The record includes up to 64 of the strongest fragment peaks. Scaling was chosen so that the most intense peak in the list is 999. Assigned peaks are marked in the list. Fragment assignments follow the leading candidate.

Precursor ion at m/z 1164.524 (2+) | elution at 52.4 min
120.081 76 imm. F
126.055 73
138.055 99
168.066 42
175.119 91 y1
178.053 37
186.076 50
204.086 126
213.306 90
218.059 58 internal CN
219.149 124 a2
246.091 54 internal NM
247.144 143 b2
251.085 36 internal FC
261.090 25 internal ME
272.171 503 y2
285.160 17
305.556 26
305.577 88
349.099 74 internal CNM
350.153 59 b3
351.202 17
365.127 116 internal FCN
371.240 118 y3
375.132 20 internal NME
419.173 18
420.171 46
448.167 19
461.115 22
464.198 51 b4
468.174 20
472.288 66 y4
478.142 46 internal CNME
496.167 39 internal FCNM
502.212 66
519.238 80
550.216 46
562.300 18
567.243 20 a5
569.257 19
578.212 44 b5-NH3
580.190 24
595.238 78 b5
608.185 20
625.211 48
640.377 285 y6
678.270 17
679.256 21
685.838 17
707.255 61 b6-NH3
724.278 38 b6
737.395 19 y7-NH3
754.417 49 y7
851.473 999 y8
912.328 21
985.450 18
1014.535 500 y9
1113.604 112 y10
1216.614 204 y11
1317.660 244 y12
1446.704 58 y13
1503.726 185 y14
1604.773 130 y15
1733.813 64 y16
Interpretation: VFCNMETGETCVYPNPATVPR (firm, 99%)
Modifications: none
Calculated monoisotopic mass: 2327.0385 Da
Protein match: Collagen alpha-1(II) chain (Col2a1, P28481)
Taxon: Mus musculus
Neutral mass: 2327.033 Da

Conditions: The material is from Mus musculus. Sample conditions: treatment: pulsed SILAC heavy lysine diet. Cleavage enzyme: trypsin. Fragmentation was done with HCD.